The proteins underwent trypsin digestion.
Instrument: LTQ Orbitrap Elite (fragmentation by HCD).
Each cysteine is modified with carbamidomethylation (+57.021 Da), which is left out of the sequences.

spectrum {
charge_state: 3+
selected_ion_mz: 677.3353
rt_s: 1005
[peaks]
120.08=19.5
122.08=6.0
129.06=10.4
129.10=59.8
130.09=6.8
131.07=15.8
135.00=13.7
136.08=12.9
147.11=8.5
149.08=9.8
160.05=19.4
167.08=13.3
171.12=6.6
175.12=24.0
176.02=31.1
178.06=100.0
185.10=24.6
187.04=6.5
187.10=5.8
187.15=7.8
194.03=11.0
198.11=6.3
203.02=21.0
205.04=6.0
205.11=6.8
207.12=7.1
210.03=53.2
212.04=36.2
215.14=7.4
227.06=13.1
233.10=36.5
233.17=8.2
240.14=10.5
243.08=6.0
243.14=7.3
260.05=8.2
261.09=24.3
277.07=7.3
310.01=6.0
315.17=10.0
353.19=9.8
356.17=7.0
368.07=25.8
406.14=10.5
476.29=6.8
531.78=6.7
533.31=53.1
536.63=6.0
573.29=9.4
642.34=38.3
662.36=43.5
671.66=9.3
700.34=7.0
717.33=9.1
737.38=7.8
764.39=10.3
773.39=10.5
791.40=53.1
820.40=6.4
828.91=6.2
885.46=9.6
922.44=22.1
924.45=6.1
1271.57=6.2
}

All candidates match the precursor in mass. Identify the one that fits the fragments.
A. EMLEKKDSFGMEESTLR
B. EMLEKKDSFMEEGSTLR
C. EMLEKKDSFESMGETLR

Result: B, EMLEKKDSFMEEGSTLR.

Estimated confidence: 90%
Assignments:
120.08	F immonium
175.12	y1
233.10	a2
243.08	b2-H2O
261.09	b2
356.17	b3-H2O
476.29	y4
533.31	y5
662.36	y6
671.66	precursor-NH3(3+)
700.34	y12(2+)
764.39	y13(2+)
773.39	y7-H2O
791.40	y7
820.40	y14-NH3(2+)
828.91	y14(2+)
885.46	y15(2+)
922.44	y8
1271.57	y11